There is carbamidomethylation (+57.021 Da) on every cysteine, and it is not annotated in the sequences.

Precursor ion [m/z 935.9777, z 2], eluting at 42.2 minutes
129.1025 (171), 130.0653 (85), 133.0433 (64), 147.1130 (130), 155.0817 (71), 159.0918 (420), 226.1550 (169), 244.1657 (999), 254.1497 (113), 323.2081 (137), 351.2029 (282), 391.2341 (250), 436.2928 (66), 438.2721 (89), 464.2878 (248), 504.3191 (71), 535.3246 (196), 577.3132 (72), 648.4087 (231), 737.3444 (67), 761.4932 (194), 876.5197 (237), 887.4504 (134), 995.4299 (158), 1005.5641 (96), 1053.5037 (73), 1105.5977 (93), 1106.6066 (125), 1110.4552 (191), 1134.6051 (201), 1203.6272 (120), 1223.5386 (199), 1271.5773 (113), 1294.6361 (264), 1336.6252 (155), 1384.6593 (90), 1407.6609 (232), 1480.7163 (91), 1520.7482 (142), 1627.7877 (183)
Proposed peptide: PPGVLALLDEECWFPK
Match probability: 99%
Mods: only the fixed ones
Elemental formula: C88H131N19O24S
Precursor error: +3.9 ppm
Order not shown by the fragments: P2-V4
Peak labels:
* 129.1025 = y(1)-H2O
* 133.0433 = immonium C(cam)
* 147.1130 = y(1)
* 155.0817 = int. PG
* 159.0918 = immonium W
* 226.1550 = y(2)-H2O
* 244.1657 = y(2)
* 254.1497 = int. PGV
* 323.2081 = a(4)
* 351.2029 = b(4)
* 391.2341 = y(3)
* 436.2928 = a(5)
* 438.2721 = int. PGVLA
* 464.2878 = b(5)
* 535.3246 = b(6)
* 577.3132 = y(4)
* 648.4087 = b(7)
* 737.3444 = y(5)
* 761.4932 = b(8)
* 876.5197 = b(9)
* 887.4504 = y(15)^2+
* 995.4299 = y(7)
* 1005.5641 = b(10)
* 1106.6066 = a(11)
* 1110.4552 = y(8)
* 1134.6051 = b(11)
* 1223.5386 = y(9)
* 1294.6361 = b(12)
* 1336.6252 = y(10)
* 1407.6609 = y(11)
* 1480.7163 = b(13)
* 1520.7482 = y(12)
* 1627.7877 = b(14)

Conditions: Organism(s): Homo sapiens. Sample conditions: strain: HEK293T; material: cells; treatment: control immunoprecipitation. Note that fragmentation was by HCD.